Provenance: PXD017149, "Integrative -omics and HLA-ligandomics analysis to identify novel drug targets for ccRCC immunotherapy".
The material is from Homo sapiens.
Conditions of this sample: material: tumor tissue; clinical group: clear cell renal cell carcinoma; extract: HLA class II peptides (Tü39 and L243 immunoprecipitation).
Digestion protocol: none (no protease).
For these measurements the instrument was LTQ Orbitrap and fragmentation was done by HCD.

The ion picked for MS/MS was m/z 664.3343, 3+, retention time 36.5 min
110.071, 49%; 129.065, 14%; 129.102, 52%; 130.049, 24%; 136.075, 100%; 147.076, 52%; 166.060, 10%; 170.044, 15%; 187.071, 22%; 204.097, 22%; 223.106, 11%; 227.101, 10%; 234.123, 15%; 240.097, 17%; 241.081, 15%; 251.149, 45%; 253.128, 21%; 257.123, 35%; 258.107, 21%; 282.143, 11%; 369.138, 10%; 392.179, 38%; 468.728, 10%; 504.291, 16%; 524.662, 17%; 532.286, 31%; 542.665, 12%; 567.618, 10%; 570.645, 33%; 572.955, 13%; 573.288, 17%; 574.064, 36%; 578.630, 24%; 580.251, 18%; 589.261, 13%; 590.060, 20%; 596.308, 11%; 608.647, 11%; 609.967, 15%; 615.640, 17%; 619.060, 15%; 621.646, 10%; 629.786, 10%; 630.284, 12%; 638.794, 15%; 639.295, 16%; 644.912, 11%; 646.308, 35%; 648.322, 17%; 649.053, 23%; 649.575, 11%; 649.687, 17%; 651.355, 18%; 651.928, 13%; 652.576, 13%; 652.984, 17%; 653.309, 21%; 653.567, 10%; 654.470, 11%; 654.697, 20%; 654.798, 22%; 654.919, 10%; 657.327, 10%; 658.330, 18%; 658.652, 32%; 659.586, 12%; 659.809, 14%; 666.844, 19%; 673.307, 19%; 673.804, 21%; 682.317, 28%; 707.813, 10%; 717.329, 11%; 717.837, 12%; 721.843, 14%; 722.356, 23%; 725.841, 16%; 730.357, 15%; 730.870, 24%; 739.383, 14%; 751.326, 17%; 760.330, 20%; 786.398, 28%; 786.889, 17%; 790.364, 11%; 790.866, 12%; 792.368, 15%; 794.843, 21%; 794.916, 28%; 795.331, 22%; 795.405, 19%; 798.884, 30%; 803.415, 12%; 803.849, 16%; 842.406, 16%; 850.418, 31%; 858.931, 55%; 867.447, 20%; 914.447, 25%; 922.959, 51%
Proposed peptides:
* (pyro)-QAVLHMEQRKQQQQQQ [99%]
Modifications: cyclisation to pyroglutamate on the N-terminus; Chemical formula: C82H135N29O27S; Calculated monoisotopic mass: 1989.9803 Da; Share of listed intensity explained: 31%; Backbone bonds with an ion: 8 of 15; Protein: Nucleobindin-1 (NUCB1, Q02818); Protein positions: 391-406; Observed mass: 1989.981 Da
Explained peaks: 110.071 Imm-H, 129.065 y1-H2O, 130.049 y1-NH3, 147.076 y1, 257.123 y2-H2O, 258.107 y2-NH3, 282.143 b3, 504.291 a5, 532.286 b5, 658.330 precursor-H2O+++, 658.652 precursor-NH3+++, 666.844 b11++, 721.843 y11-NH3++, 722.356 b12-NH3++, 730.357 y11++, 730.870 b12++, 790.364 y12-NH3++, 790.866 y12-NH3++ iso1, 792.368 b7, 798.884 y12++, 850.418 b14-NH3++, 858.931 b14++, 914.447 b15-NH3++, 922.959 b15++